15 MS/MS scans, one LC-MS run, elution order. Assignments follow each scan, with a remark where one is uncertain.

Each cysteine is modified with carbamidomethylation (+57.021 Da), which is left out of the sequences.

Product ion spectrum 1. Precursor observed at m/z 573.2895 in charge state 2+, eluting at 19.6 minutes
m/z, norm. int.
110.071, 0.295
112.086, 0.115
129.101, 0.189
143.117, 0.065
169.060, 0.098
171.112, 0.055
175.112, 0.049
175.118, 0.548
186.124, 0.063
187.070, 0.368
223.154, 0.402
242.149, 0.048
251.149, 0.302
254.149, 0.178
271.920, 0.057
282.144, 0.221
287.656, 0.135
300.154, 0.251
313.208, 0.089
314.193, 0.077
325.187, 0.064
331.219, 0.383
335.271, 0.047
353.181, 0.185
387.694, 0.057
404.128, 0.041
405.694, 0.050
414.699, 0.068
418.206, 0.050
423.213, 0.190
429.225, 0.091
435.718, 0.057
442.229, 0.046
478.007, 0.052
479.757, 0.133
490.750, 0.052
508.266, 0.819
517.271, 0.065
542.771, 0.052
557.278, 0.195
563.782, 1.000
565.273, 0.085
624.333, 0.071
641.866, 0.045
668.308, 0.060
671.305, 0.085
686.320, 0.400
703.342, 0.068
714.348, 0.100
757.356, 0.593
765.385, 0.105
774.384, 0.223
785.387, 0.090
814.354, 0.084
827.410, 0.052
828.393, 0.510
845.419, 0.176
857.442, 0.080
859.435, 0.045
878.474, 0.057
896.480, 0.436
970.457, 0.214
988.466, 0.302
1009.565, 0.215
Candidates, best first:
1. EGLAAENERR as its M+1 isotope	0.99
PTMs: none; Intensity explained: 64%; Bond coverage: 7 of 9; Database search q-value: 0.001
Peaks accounted for: 175.118 -> y1 | 331.219 -> y2 | 703.342 -> y5 | 774.384 -> y6 | 387.694 -> y6^2+ | 845.419 -> y7 | 423.213 -> y7^2+ | 479.757 -> y8^2+ | 508.266 -> y9^2+ | 187.070 -> b2 | 300.154 -> b3 | 442.229 -> b5 | 814.354 -> b8 | 970.457 -> b9 | 313.208 -> y2-18 | 314.193 -> y2-17 | 557.278 -> y4-17 | 686.320 -> y5-17 | 757.356 -> y6-17 | 827.410 -> y7-18 | 828.393 -> y7-17 | 414.699 -> y7-17^2+ | 169.060 -> b2-18 | 282.144 -> b3-18 | 353.181 -> b4-18 | 563.782 -> parent-18^2+ | 143.117 -> int GL-28 | 171.112 -> int GL | 242.149 -> int GLA | 112.086 -> immonium R-17

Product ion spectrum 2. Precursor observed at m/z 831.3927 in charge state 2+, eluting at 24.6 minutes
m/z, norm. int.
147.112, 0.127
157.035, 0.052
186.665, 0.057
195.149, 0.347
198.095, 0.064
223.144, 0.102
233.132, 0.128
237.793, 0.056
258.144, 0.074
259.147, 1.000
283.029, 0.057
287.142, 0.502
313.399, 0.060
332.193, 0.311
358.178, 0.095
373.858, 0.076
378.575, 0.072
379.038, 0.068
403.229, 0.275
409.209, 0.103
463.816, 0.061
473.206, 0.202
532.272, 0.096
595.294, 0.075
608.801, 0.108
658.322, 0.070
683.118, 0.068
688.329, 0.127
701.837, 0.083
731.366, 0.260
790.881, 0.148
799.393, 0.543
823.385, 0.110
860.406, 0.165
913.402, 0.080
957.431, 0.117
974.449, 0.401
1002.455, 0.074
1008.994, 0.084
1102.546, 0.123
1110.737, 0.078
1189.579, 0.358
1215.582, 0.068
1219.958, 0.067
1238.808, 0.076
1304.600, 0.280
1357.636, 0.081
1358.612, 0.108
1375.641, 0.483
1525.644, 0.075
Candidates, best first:
1. [Acetyl]-MIADSKNEAQEAGQK	0.75
2. other	0.25
Peaks accounted for: 147.112 -> y1 | 332.193 -> y3 | 403.229 -> y4 | 532.272 -> y5 | 731.366 -> y7 | 860.406 -> y8 | 974.449 -> y9 | 1102.546 -> y10 | 1189.579 -> y11 | 595.294 -> y11^2+ | 1304.600 -> y12 | 1375.641 -> y13 | 287.142 -> b2 | 358.178 -> b3 | 473.206 -> b4 | 688.329 -> b6 | 1002.455 -> b9 | 258.144 -> y2-17 | 957.431 -> y9-17 | 1357.636 -> y13-18 | 1358.612 -> y13-17 | 913.402 -> b8-18 | 259.147 -> a2

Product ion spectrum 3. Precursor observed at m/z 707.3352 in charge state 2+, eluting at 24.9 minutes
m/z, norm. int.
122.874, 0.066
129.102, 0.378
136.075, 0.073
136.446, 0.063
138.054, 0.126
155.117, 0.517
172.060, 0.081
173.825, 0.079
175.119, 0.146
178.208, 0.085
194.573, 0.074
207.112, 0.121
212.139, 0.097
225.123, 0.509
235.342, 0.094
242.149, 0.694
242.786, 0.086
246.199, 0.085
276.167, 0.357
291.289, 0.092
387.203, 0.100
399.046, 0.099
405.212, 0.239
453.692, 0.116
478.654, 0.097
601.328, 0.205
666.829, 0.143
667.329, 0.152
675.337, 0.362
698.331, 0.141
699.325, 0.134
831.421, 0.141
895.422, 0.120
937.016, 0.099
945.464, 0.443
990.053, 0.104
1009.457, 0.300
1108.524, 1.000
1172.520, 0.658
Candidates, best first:
1. [Delta:H(2)C(2)]-SKYNTEM[Oxidation]IETR	0.70
2. other	0.30
Peaks accounted for: 175.119 -> y1 | 276.167 -> y2 | 895.422 -> y7 | 1172.520 -> y9 | 242.149 -> b2 | 405.212 -> b3 | 1009.457 -> b8 | 601.328 -> y5-64 | 831.421 -> y7-64 | 945.464 -> y8-64 | 1108.524 -> y9-64 | 225.123 -> b2-17 | 387.203 -> b3-18 | 675.337 -> parent-64^2+ | 698.331 -> parent-18^2+ | 136.075 -> immonium Y

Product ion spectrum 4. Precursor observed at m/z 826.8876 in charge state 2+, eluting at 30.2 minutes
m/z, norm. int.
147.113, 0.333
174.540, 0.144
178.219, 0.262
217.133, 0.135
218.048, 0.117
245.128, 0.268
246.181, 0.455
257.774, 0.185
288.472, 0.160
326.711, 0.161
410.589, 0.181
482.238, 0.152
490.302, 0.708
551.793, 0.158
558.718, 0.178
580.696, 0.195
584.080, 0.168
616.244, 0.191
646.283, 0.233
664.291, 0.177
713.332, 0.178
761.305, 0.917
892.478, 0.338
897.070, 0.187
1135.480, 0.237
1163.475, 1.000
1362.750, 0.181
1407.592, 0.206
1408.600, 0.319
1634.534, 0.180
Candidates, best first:
1. DRDSATN[Deamidated]SVSEPFVK	0.80
2. other	0.20
Peaks accounted for: 147.113 -> y1 | 246.181 -> y2 | 490.302 -> y4 | 892.478 -> y8 | 646.283 -> b6 | 761.305 -> b7 | 1163.475 -> b11 | 1407.592 -> b13 | 1135.480 -> a11 | 217.133 -> int PF-28 | 245.128 -> int PF | 1408.600 -> b13 M+1

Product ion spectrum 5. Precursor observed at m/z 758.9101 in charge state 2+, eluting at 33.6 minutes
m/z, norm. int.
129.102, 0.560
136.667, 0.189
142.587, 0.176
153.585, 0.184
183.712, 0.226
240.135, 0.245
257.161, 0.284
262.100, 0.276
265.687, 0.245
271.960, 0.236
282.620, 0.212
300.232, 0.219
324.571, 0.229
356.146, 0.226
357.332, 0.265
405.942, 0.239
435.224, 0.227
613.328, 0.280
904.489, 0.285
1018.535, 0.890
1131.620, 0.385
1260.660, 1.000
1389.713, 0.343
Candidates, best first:
1. KQEINMTEALIAR	0.90
PTMs: none; Precursor mass error: -1.5 ppm; Intensity explained: 45%; Bond coverage: 4 of 12; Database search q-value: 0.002
Peaks accounted for: 904.489 -> y8 | 1018.535 -> y9 | 1131.620 -> y10 | 1260.660 -> y11 | 257.161 -> b2 | 613.328 -> b5 | 240.135 -> b2-17

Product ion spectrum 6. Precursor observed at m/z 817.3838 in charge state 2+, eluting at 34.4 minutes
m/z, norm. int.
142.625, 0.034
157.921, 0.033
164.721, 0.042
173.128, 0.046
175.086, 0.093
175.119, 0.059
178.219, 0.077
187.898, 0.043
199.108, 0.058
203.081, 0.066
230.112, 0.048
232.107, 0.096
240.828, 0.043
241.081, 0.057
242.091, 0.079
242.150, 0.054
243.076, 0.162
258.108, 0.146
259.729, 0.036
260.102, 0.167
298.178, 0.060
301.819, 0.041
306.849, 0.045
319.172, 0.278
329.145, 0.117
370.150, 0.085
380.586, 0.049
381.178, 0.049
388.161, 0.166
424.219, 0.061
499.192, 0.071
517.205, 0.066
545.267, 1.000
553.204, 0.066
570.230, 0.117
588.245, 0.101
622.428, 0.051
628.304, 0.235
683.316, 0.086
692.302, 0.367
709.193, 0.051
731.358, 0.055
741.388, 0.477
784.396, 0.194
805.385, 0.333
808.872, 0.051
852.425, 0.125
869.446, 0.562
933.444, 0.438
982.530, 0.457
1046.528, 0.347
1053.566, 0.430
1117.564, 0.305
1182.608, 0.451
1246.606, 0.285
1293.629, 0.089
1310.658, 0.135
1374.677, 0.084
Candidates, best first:
1. GW[Oxidation]QEALQLM[Oxidation]PEGSR	0.75
2. other	0.25
Peaks accounted for: 175.119 -> y1 | 319.172 -> y3 | 545.267 -> y5 | 692.302 -> y6 | 805.385 -> y7 | 933.444 -> y8 | 1046.528 -> y9 | 1117.564 -> y10 | 1246.606 -> y11 | 1374.677 -> y12 | 260.102 -> b2 | 388.161 -> b3 | 517.205 -> b4 | 588.245 -> b5 | 628.304 -> y6-64 | 741.388 -> y7-64 | 869.446 -> y8-64 | 982.530 -> y9-64 | 1053.566 -> y10-64 | 1182.608 -> y11-64 | 242.091 -> b2-18 | 370.150 -> b3-18 | 499.192 -> b4-18 | 570.230 -> b5-18 | 683.316 -> b6-18 | 232.107 -> a2 | 808.872 -> parent-17^2+ | 230.112 -> int QE-28 | 242.150 -> int LQ | 258.108 -> int QE | 329.145 -> int QEA

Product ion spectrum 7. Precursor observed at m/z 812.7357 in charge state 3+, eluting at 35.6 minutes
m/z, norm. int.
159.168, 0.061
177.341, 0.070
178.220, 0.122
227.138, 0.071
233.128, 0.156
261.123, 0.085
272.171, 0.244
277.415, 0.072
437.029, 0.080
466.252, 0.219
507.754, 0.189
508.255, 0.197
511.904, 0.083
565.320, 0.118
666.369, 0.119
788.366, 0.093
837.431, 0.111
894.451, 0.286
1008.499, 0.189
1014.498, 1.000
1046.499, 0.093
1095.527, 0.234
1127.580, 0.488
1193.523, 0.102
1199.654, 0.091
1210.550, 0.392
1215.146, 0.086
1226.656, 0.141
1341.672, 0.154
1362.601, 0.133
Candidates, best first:
1. [Acetyl]-LANRPSAFDLVDSNGGNTVGHPR	0.85
2. other	0.15
PTMs: acetylation on the N-terminus; Precursor mass error: -3.7 ppm; Intensity explained: 78%; Bond coverage: 12 of 22; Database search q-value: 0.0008
Peaks accounted for: 272.171 -> y2 | 466.252 -> y4 | 565.320 -> y5 | 666.369 -> y6 | 837.431 -> y8 | 894.451 -> y9 | 1008.499 -> y10 | 1095.527 -> y11 | 1210.550 -> y12 | 227.138 -> b2 | 1014.498 -> b9 | 507.754 -> b9^2+ | 1127.580 -> b10 | 1226.656 -> b11 | 1341.672 -> b12 | 1193.523 -> y12-17 | 508.255 -> b9^2+ M+1

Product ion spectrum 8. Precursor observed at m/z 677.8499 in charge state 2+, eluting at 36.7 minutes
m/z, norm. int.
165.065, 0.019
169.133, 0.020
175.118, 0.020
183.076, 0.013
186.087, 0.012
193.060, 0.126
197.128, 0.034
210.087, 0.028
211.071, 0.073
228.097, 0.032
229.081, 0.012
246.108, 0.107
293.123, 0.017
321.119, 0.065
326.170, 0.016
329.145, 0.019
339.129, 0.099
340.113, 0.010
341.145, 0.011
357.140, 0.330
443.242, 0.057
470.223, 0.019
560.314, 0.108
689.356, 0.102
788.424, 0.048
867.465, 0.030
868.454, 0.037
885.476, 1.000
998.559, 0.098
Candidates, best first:
1. [Acetyl]-EGQLPVEGTINR	0.80
2. other	0.20
Peaks accounted for: 175.118 -> y1 | 560.314 -> y5 | 689.356 -> y6 | 788.424 -> y7 | 885.476 -> y8 | 443.242 -> y8^2+ | 998.559 -> y9 | 229.081 -> b2 | 357.140 -> b3 | 470.223 -> b4 | 867.465 -> y8-18 | 868.454 -> y8-17 | 211.071 -> b2-18 | 339.129 -> b3-18 | 340.113 -> b3-17 | 329.145 -> a3 | 169.133 -> int PV-28 | 186.087 -> int GQ | 197.128 -> int PV | 326.170 -> int PVE

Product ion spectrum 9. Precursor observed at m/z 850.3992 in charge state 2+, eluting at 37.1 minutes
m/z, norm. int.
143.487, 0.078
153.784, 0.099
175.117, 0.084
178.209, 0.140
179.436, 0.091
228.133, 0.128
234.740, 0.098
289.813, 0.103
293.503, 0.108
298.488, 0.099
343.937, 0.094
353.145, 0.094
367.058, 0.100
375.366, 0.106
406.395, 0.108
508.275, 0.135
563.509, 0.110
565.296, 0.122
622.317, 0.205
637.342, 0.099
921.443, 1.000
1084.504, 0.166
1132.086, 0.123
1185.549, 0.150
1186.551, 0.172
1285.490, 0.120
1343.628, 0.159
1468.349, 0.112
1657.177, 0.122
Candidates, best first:
1. GGLESATYPW[Oxidation]GGPYTK	0.70
2. GGLESATYP[Oxidation]WGGPYTK	0.05
3. other	0.25
Localization is not certain.
Peaks accounted for for the leading candidate: 508.275 -> y4 | 565.296 -> y5 | 622.317 -> y6 | 921.443 -> y8 | 1084.504 -> y9 | 1185.549 -> y10 | 1343.628 -> y12 | 228.133 -> b3 | 1186.551 -> y10 M+1

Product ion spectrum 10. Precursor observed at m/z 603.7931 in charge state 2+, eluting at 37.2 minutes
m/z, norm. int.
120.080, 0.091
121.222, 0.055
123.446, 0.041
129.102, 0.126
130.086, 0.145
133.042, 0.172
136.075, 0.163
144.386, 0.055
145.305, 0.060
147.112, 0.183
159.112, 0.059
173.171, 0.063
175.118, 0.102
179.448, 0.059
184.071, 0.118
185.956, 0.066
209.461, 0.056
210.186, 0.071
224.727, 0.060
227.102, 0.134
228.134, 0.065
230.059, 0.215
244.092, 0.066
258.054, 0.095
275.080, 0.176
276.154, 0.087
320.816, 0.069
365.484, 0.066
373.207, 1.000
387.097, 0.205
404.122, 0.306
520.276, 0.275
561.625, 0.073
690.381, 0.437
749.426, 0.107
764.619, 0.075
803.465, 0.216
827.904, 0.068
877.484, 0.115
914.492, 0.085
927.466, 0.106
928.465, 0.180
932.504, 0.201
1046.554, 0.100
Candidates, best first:
1. CNELGLFPEK	0.99
PTMs: only the fixed ones; Precursor mass error: -2.8 ppm; Intensity explained: 65%; Bond coverage: 8 of 9; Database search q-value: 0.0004
Peaks accounted for: 147.112 -> y1 | 276.154 -> y2 | 373.207 -> y3 | 520.276 -> y4 | 690.381 -> y6 | 803.465 -> y7 | 932.504 -> y8 | 1046.554 -> y9 | 275.080 -> b2 | 404.122 -> b3 | 129.102 -> y1-18 | 130.086 -> y1-17 | 914.492 -> y8-18 | 258.054 -> b2-17 | 387.097 -> b3-17 | 133.042 -> a1 | 227.102 -> int PE | 244.092 -> int NE | 120.080 -> immonium F

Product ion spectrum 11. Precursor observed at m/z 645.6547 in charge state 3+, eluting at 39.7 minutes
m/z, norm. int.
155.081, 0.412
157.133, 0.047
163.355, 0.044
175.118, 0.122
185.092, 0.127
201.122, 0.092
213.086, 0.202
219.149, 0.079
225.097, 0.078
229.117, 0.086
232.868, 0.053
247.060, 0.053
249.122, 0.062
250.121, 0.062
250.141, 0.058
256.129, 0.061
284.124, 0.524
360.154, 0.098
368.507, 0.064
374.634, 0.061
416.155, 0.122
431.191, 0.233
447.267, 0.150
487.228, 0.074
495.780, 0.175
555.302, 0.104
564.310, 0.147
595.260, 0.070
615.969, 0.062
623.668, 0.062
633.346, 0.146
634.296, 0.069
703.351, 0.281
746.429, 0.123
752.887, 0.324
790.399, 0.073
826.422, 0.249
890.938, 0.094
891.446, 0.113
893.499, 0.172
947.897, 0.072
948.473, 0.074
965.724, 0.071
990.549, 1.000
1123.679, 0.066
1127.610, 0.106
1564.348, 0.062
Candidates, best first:
1. [Delta:H(2)C(2)]-AGEFVYDHPFLWGSKR	0.90
PTMs: an acetaldehyde adduct on the N-terminus; Precursor mass error: -2.7 ppm; Intensity explained: 70%; Bond coverage: 11 of 15; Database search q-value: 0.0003
Peaks accounted for: 175.118 -> y1 | 447.267 -> y4 | 633.346 -> y5 | 746.429 -> y6 | 893.499 -> y7 | 990.549 -> y8 | 495.780 -> y8^2+ | 1127.610 -> y9 | 564.310 -> y9^2+ | 703.351 -> y11^2+ | 752.887 -> y12^2+ | 826.422 -> y13^2+ | 890.938 -> y14^2+ | 155.081 -> b2 | 284.124 -> b3 | 431.191 -> b4 | 555.302 -> y9-18^2+ | 256.129 -> a3 | 416.155 -> int YDH | 891.446 -> y14^2+ M+1

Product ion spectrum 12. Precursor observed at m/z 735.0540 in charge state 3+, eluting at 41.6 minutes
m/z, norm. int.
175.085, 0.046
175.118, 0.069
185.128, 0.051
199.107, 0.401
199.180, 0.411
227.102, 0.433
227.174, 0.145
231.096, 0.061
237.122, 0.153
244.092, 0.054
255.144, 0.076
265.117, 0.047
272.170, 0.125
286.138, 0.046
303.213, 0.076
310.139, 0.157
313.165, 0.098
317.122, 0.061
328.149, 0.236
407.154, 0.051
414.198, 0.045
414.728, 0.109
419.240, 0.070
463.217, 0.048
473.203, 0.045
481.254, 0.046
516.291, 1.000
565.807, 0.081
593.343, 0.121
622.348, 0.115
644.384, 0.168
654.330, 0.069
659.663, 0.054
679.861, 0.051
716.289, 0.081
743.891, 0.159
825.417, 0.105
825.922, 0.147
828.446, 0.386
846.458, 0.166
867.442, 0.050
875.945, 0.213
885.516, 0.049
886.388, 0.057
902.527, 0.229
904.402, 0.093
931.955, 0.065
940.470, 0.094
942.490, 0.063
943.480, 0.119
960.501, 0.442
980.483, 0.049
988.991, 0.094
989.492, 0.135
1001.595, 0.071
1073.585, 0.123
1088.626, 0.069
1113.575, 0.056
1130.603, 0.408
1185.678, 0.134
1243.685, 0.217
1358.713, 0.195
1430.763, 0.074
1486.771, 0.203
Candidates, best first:
1. ILPETYGADLGINW[Oxidation]KPFPR	0.90
PTMs: oxidation on W14; Precursor mass error: -3.3 ppm; Intensity explained: 77%; Bond coverage: 16 of 18; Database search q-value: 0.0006
Peaks accounted for: 175.118 -> y1 | 272.170 -> y2 | 419.240 -> y3 | 516.291 -> y4 | 644.384 -> y5 | 846.458 -> y6 | 960.501 -> y7 | 1073.585 -> y8 | 1130.603 -> y9 | 565.807 -> y9^2+ | 1243.685 -> y10 | 622.348 -> y10^2+ | 1358.713 -> y11 | 679.861 -> y11^2+ | 1486.771 -> y13 | 743.891 -> y13^2+ | 825.417 -> y14^2+ | 875.945 -> y15^2+ | 940.470 -> y16^2+ | 988.991 -> y17^2+ | 659.663 -> y17^3+ | 227.174 -> b2 | 255.144 -> y2-17 | 943.480 -> y7-17 | 1113.575 -> y9-17 | 931.955 -> y16-17^2+ | 980.483 -> y17-17^2+ | 199.180 -> a2 | 199.107 -> int PE-28 | 227.102 -> int PE | 231.096 -> int ET | 237.122 -> int TY-28 | 244.092 -> int GAD | 265.117 -> int TY | 286.138 -> int DLG | 310.139 -> int PET-18 | 317.122 -> int NW[Oxidation] | 328.149 -> int PET | 407.154 -> int YGAD | 825.922 -> y14^2+ M+1 | 989.492 -> y17^2+ M+1

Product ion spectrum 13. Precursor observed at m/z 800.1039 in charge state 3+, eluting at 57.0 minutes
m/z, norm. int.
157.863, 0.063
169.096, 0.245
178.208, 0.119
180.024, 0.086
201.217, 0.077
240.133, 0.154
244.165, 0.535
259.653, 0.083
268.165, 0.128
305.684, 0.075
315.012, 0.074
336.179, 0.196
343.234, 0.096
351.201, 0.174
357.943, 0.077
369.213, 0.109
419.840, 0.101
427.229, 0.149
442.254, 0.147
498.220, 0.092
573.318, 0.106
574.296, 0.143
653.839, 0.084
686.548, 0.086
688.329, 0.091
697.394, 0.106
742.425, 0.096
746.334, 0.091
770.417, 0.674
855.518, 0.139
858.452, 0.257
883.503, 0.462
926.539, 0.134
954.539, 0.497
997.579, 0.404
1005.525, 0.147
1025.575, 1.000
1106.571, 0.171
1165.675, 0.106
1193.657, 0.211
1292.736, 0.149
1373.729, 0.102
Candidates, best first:
1. [Acetyl]-RLDFPVLAAPAVTFGDITEVPK	0.80
2. other	0.20
Peaks accounted for: 244.165 -> y2 | 343.234 -> y3 | 573.318 -> y5 | 858.452 -> y8 | 1005.525 -> y9 | 1106.571 -> y10 | 1373.729 -> y13 | 427.229 -> b3 | 574.296 -> b4 | 336.179 -> b5^2+ | 770.417 -> b6 | 883.503 -> b7 | 442.254 -> b7^2+ | 954.539 -> b8 | 1025.575 -> b9 | 1193.657 -> b11 | 1292.736 -> b12 | 697.394 -> b13^2+ | 742.425 -> a6 | 926.539 -> a8 | 997.579 -> a9 | 1165.675 -> a11 | 169.096 -> int AP | 240.133 -> int AAP | 268.165 -> int PAV | 369.213 -> int PAVT

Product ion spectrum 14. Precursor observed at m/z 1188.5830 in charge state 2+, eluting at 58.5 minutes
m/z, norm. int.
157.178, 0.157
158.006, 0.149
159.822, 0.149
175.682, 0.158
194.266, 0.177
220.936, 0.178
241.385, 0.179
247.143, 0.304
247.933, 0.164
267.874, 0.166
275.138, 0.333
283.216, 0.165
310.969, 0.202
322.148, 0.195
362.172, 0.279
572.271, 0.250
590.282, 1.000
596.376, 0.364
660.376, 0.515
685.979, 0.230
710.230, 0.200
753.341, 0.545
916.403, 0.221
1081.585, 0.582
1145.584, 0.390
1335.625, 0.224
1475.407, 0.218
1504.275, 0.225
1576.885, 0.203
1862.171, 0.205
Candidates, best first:
1. [Delta:H(2)C(2)]-TFSLDYYTTLPSVSDPM[Oxidation]GVIK	0.35
2. other	0.65
Peaks accounted for: 660.376 -> y6 | 1145.584 -> y11 | 275.138 -> b2 | 362.172 -> b3 | 590.282 -> b5 | 753.341 -> b6 | 916.403 -> b7 | 596.376 -> y6-64 | 1081.585 -> y11-64 | 572.271 -> b5-18 | 247.143 -> a2

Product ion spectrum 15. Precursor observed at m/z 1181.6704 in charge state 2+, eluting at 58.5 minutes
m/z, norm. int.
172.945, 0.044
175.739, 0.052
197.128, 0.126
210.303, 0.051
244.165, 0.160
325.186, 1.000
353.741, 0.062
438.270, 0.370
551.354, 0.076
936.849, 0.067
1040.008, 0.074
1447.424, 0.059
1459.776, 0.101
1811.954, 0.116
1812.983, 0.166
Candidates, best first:
1. [Delta:H(2)C(2)]-VAQIIGPVVDVVFNGKDVELPK	0.40
2. other	0.60
Peaks accounted for: 244.165 -> y2 | 1459.776 -> y13 | 197.128 -> b2 | 325.186 -> b3 | 438.270 -> b4 | 551.354 -> b5

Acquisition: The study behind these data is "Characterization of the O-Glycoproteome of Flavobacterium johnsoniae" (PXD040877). Sample source (organism): Flavobacterium johnsoniae UW101. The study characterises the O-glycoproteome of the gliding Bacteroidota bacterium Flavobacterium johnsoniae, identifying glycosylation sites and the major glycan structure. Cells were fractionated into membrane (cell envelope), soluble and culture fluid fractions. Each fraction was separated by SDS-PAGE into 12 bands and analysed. The sample: strain: UW101; extract: SDS-PAGE gel bands, trypsin digest. The proteins had been digested by trypsin. Data acquired on Orbitrap Fusion Lumos.